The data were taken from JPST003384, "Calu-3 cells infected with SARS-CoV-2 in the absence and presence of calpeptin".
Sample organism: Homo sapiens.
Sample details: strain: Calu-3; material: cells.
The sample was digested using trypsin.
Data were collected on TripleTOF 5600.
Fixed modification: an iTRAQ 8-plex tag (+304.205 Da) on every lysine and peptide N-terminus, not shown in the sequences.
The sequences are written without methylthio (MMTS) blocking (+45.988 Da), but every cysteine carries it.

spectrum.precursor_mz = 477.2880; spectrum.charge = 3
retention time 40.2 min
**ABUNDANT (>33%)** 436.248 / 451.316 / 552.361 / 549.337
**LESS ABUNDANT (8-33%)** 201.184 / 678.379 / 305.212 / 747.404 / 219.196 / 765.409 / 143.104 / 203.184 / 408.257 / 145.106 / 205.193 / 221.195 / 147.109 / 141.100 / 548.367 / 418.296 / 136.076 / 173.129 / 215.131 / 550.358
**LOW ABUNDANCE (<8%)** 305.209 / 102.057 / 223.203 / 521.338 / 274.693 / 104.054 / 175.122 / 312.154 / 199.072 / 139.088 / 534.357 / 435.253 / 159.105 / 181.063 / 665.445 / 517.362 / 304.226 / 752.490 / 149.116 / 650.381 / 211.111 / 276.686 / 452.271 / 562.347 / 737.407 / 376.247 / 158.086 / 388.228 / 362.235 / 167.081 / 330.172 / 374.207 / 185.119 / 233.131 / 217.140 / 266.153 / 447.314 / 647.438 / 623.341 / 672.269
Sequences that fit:
1) MIESLTK (confidence 99%)
Explained intensity: 54%
Backbone bonds with an ion: 6 of 6
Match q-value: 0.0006
Annotated peaks: [(436.248, "b1"), (451.316, "y1"), (552.361, "y2"), (549.337, "b2"), (678.379, "b3"), (305.212, "whole tag"), (747.404, "b4-H2O"), (765.409, "b4"), (408.257, "a1"), (521.338, "a2"), (104.054, "imm. M"), (534.357, "y2-H2O"), (665.445, "y3"), (752.490, "y4"), (650.381, "a3"), (276.686, "y2++"), (647.438, "y3-H2O")]